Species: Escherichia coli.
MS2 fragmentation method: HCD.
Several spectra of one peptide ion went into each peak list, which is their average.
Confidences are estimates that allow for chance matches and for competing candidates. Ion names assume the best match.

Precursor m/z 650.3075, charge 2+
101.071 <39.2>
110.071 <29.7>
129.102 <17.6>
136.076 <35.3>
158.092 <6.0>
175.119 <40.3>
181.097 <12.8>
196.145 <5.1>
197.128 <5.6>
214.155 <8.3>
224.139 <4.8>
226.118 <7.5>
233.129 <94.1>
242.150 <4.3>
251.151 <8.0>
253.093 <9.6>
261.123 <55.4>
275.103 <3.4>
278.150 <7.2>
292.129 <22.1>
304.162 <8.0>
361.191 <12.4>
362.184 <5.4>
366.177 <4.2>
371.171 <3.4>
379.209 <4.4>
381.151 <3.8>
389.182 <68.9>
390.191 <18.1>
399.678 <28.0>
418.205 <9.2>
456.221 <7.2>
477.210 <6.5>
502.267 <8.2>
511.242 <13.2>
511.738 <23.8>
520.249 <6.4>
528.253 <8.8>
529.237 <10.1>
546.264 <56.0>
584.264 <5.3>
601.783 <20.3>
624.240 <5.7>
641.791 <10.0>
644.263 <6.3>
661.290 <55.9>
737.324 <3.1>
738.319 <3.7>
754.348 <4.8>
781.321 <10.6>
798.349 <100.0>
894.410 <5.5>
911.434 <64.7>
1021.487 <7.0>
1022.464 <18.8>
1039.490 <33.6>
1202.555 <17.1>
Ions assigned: y1+ = 175.119, y2+ = 304.162, y3+ = 418.205, y4+ = 546.264, y5+ = 661.290, y6+ = 798.349, y6++ = 399.678, y7+ = 911.434, y7++ = 456.221, y8+ = 1039.490, y8++ = 520.249, y9+ = 1202.555, y9++ = 601.783, b2+ = 261.123, b3+ = 389.182, b4+ = 502.267, b6+ = 754.348, y1-NH3+ = 158.092, y4-H2O+ = 528.253, y4-NH3+ = 529.237, y5-NH3+ = 644.263, y6-NH3+ = 781.321, y7-NH3+ = 894.410, y8-H2O+ = 1021.487, y8-NH3+ = 1022.464, y8-H2O++ = 511.242, y8-NH3++ = 511.738, b3-H2O+ = 371.171, b6-NH3+ = 737.324, a2+ = 233.129, a3+ = 361.191, parent-NH3++ = 641.791, internal QL-CO = 214.155, internal QL = 242.150, internal LH = 251.151, internal HD = 253.093, internal YQ = 292.129, internal LHD = 366.177, internal QLH = 379.209, internal HDQ = 381.151, immonium Q = 101.071, immonium H = 110.071, immonium Y = 136.076, b3+ isotope = 390.191
Call: PYQLHDQNER [0.99]
Molecular formula: C55H82N18O19 | Bonds covered: 9 of 9 | Protein's organism: Escherichia coli